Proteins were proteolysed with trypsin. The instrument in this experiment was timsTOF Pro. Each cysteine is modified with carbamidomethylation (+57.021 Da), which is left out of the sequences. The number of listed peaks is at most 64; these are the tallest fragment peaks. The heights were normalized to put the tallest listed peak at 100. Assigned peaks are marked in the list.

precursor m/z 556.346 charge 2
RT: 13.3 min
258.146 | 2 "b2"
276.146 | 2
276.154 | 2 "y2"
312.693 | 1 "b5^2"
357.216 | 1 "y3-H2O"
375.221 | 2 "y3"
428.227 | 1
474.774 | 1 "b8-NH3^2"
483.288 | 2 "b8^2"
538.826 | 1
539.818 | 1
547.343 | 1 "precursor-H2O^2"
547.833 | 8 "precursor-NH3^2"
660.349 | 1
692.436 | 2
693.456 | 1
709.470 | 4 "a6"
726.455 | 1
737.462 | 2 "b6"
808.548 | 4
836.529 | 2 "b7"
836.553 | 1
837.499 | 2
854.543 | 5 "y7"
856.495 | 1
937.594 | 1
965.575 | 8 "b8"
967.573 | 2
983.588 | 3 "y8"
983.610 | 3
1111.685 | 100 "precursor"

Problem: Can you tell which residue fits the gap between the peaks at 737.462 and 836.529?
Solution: The peaks are 99.067 apart, matching valine (V) with residue mass 99.068.

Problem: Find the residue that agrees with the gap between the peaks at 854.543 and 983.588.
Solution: The spacing of 129.045 matches glutamate (E), whose residue mass is 129.043.

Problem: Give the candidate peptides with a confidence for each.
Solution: KELRPIVEK 99%

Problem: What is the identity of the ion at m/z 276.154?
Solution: That peak, m/z 276.154, is y2: the last 2 residues (EK), charge 1+.

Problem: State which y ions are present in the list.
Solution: y2, y3, y7 and y8.